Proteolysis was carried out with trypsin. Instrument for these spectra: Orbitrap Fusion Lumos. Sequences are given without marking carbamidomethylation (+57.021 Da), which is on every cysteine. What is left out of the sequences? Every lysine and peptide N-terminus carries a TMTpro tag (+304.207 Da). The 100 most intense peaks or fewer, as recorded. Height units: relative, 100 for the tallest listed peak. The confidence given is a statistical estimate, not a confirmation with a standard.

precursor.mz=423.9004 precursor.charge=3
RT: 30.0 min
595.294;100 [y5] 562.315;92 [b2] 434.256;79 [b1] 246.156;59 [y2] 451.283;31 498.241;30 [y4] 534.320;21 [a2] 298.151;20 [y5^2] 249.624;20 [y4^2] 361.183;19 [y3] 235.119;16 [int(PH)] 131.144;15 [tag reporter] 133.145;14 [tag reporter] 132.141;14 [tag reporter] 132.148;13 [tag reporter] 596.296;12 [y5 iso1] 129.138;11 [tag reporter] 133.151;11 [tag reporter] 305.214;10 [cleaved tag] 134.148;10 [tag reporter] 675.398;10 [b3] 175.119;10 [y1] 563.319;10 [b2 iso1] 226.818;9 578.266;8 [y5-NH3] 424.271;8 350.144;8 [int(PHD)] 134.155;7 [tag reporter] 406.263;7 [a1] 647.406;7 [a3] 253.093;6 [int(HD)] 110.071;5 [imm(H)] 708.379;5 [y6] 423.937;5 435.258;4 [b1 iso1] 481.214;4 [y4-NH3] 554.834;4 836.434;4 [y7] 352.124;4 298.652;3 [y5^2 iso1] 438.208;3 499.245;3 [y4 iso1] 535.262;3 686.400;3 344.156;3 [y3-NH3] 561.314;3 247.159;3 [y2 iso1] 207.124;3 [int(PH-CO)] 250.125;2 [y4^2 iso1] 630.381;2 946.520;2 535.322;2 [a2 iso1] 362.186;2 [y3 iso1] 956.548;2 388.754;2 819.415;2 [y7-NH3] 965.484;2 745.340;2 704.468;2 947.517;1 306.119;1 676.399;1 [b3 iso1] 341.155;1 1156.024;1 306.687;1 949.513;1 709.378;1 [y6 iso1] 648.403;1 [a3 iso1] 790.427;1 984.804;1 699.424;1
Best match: EQIPHDAR (confident)
Elemental formula: C48[13C]7H89N15[15N]2O17; Theoretical neutral mass: 1268.6798 Da; Intensity explained: 88%; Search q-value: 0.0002; Order not fixed by the main ion series: none